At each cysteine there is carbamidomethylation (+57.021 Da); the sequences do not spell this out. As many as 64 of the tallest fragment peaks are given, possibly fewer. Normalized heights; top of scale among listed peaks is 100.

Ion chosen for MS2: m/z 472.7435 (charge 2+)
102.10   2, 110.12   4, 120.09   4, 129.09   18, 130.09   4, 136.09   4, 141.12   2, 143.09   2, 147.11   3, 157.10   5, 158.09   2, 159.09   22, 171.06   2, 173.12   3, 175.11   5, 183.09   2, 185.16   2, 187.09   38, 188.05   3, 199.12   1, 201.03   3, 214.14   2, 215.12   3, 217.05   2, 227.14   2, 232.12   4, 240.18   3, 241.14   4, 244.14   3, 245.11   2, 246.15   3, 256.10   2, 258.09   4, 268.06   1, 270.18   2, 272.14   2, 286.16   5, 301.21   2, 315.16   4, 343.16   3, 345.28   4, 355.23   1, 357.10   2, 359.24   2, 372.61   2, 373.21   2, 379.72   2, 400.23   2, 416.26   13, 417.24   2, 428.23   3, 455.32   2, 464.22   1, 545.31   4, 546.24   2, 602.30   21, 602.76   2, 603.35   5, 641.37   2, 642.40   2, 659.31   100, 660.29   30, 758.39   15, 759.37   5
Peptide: DAVGGEALGR
Confidence: confident
Modified residues: none
Molecular formula: C38H65N13O15
Monoisotopic mass: 943.4723 Da
Mass error: +0.1 ppm
Explained intensity: 72%
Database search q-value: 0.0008
From protein: Hemoglobin subunit delta (HBD, P02042)
Residues: 22-31
Organism: Homo sapiens
Neutral mass: 943.472 Da
Order not shown by the fragments: D1-A2
Ions assigned: 157.10 y1-H2O; 159.09 a2; 175.11 y1; 187.09 b2; 215.12 y2-NH3; 232.12 y2; 258.09 a3; 286.16 b3; 315.16 a4; 343.16 b4; 345.28 y3; 379.72 y8(2+); 400.23 b5; 416.26 y4; 417.24 y4 M+1; 545.31 y5; 546.24 y5 M+1; 602.30 y6; 642.40 y7-NH3; 659.31 y7; 660.29 y7 M+1; 758.39 y8; 759.37 y8 M+1

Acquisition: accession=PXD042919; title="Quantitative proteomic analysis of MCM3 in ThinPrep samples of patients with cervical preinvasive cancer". In terms of species, the sample is from Homo sapiens. Conditions of this sample: material: cervical cytology cells (ThinPrep liquid-based sample); method: Orbitrap Fusion Lumos, DDA. The protein sample was treated with trypsin for digestion. Fragments were measured at unit resolution, so match them within 0.5 m/z.